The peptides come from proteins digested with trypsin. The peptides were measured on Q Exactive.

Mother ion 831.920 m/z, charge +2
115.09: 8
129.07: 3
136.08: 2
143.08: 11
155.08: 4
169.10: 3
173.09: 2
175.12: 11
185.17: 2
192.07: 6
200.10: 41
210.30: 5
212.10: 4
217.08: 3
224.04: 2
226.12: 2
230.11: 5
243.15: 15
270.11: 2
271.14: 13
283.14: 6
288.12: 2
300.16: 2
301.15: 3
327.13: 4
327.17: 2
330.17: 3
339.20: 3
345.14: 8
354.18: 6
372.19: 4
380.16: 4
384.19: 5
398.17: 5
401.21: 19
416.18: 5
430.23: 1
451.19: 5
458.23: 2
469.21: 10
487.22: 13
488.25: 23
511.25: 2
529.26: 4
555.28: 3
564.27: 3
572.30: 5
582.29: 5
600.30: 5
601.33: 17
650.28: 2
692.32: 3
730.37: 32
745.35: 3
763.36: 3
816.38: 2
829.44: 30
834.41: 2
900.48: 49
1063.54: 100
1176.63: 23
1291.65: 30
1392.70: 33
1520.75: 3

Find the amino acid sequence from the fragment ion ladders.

The neutral mass is 1661.825 Da for the 2+ precursor at m/z 831.920.

y series, reading in from the C-terminus, initial value water plus a proton (19.018):
y1 175.12: +156.10 = R
y3 401.21: +226.09 = a gap that fits E + P (order open)
y4 488.25: +87.04 = S
y5 601.33: +113.08 = L/I
y6 730.37: +129.04 = E
y7 829.44: +99.07 = V
y8 900.48: +71.04 = A
y9 1063.54: +163.06 = Y
y10 1176.63: +113.09 = L/I
y11 1291.65: +115.02 = D
y12 1392.70: +101.05 = T
y(n) 1520.75: +128.05 = a gap that fits Q, or A + G (order open)
Intact peptide (MH+) less the final y ion: 142.08 = a gap consistent with A + A

For the b series, read from the N-terminus and start from a proton (1.007):
b2 143.08: +142.07 = a gap consistent with A + A
b3 200.10: +57.02 = G
b4 271.14: +71.04 = A
b5 372.19: +101.05 = T
b6 487.22: +115.03 = D
b7 600.30: +113.08 = L/I
b8 763.36: +163.06 = Y
b9 834.41: +71.05 = A

Reading, N- to C-terminus: <142.07>GATDLYAVELS<226.09>R (unresolved stretches are given as masses). Mass does not tell L from I, so L stands for either.

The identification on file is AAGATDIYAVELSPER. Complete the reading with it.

142.07 = AA (calculated 142.074)
226.09 = PE (calculated 226.095)
The peptide's calculated mass is 1661.826 Da.

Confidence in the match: confident
Assigned peaks:
115.09	a2+
129.07	int AG
136.08	imm Y
143.08	b2+
155.08	int AT-H2O
173.09	int AT
175.12	y1+
200.10	b3+
212.10	int GAT-H2O
217.08	int TD
230.11	int GAT
243.15	a4+
270.11	int ATD-H2O
271.14	b4+
288.12	int ATD
300.16	int AVE
301.15	int AGAT
330.17	int TDI
345.14	int GATD
354.18	b5-H2O+
372.19	b5+
384.19	y3-NH3+
401.21	y3+
469.21	b6-H2O+
487.22	b6+
488.25	y4+
582.29	b7-H2O+
600.30	b7+
601.33	y5+
730.37	y6+
745.35	b8-H2O+
763.36	b8+
816.38	b9-H2O+
829.44	y7+
834.41	b9+
900.48	y8+
1063.54	y9+
1176.63	y10+
1291.65	y11+
1392.70	y12+
1520.75	y14+